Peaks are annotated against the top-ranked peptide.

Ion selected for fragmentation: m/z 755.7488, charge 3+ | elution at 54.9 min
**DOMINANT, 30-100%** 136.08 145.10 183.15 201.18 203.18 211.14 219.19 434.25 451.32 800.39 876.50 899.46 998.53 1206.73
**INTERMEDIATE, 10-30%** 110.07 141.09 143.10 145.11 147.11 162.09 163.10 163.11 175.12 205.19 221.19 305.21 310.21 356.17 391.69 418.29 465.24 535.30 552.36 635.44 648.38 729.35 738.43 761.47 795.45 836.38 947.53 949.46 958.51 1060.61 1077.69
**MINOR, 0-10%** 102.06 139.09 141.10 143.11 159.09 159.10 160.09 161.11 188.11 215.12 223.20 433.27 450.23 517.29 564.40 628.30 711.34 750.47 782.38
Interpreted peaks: [(102.06, "E immonium"), (136.08, "Y immonium"), (305.21, "intact tag"), (310.21, "VPL internal"), (451.32, "y1+"), (465.24, "b1+"), (552.36, "y2+"), (628.30, "b2+"), (711.34, "b3-H2O+"), (729.35, "b3+"), (738.43, "y4+"), (782.38, "b4-H2O+"), (795.45, "y5+"), (800.39, "b4+"), (899.46, "b5+"), (958.51, "y6+"), (998.53, "b6+")]
Suggested sequence: [+304.2054]-C[+57.0215]YTAVVPLVYGGETK[+304.2054] 99%
Modified residues: an iTRAQ 8-plex tag on the N-terminus, carbamidomethylation on C1 and an iTRAQ 8-plex tag on K15
Elemental formula: C89[13C]14H165N23[15N]2O29S
Monoisotopic mass: 2264.2336 Da
Precursor error: -4.0 ppm
Cleavages seen: 11 of 14
Measured neutral mass: 2264.225 Da
Order not shown by the fragments: P7-V9, G12-E13
Likely interfering peptide: [+304.2054]-ETLLDAIK[+304.2054], 2+, precursor 755.97. Ions: b2+ 535.30, y2+ 564.40, y3+ 635.44, b3+ 648.38, y4+ 750.47, b4+ 761.47, b5+ 876.50, b6+ 947.53, b7+ 1060.61

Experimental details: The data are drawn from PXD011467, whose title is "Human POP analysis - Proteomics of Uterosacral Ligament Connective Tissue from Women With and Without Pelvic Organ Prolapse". Sample from Homo sapiens. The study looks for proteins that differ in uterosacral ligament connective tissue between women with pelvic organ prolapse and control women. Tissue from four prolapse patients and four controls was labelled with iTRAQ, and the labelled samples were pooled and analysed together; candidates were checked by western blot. Sample conditions: material: uterosacral ligament connective tissue. enzyme=trypsin. Spectrometer: Q Exactive.